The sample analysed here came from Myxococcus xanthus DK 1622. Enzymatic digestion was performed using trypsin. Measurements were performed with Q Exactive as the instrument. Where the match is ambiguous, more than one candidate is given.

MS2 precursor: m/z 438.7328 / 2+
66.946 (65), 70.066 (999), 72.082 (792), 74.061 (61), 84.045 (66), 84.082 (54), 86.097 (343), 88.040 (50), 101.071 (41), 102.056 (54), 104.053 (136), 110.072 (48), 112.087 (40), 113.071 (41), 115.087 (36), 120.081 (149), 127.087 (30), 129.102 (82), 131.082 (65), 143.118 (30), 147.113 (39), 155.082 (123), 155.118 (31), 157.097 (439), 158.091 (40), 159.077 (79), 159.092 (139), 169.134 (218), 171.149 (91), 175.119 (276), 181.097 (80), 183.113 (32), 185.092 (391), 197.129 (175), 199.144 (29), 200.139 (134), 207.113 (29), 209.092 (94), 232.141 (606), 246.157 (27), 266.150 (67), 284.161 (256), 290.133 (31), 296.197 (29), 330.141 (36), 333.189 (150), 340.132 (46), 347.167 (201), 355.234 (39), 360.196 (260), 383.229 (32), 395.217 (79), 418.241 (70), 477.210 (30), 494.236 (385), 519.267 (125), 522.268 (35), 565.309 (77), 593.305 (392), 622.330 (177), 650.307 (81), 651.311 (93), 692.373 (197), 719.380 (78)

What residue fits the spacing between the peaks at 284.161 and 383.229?
The residue mass of valine (V) is 99.068, which matches the gap of 99.068.

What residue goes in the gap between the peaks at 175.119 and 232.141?
Observed difference: 57.022. Matching residue: glycine (G). Residue mass: 57.021.

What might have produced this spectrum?
- SPVVFDGR, 99%

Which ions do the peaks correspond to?
70.07	immonium P
72.08	immonium V
232.14	y2
157.10	a2
593.31	y5
185.09	b2
494.24	y4
175.12	y1
284.16	b3
169.13	int. PV-CO
347.17	y3
692.37	y6
197.13	int. PV
120.08	immonium F
171.15	int. VV-CO
395.22	y7 2+
266.15	b3-H2O
88.04	immonium D
158.09	y1-NH3
112.09	immonium R-NH3
355.23	a4
330.14	y3-NH3
383.23	b4
477.21	y4-NH3
199.14	int. VV
296.20	int. PVV

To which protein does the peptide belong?
UDP-glucose 6-dehydrogenase (MXAN_1048, Q1DDG4), residues 404 to 411.

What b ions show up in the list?
b2, b3 and b4.